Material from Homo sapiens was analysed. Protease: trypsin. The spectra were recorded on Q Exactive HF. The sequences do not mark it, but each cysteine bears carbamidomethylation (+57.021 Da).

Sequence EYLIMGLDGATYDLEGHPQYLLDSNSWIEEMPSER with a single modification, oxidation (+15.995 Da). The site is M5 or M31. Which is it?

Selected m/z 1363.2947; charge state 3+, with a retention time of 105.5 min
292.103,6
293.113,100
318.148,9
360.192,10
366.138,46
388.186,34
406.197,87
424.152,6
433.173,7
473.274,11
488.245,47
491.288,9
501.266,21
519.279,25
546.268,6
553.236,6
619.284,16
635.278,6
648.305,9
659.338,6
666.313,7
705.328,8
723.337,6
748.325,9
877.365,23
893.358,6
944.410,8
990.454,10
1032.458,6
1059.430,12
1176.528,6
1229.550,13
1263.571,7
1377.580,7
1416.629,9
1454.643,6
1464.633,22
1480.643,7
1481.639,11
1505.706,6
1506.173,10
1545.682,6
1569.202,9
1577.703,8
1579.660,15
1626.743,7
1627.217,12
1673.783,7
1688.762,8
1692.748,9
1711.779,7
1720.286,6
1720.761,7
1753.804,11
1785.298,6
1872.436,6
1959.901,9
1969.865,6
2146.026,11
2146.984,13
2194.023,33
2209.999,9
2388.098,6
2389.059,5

Checked against y7 at 877.365, y12 at 1464.633 and y18 at 2194.023: M5 fits, no fit for M31. EYLIM[+15.9949]GLDGATYDLEGHPQYLLDSNSWIEEMPSER, modified at M5.

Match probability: 99%
Annotation: b2 (293.113); internal IM[+15.9949]G (318.148); b3-18 (388.186); b3 (406.197); internal M[+15.9949]GLD (433.173); y4 (488.245); a4 (491.288); b4-18 (501.266); b4 (519.279); y5 (619.284); b5-18 (648.305); b6-64 (659.338); b5 (666.313); b6-18 (705.328); b6 (723.337); y6 (748.325); y7 (877.365); y8 (990.454); y9 (1176.528); y10 (1263.571); y24^2+ (1454.643); y12 (1464.633); y27^2+ (1569.202); y13 (1579.660); y28^2+ (1626.743); y14 (1692.748); y30^2+ (1711.779); y31^2+ (1785.298); y18 (2194.023); y20 (2388.098)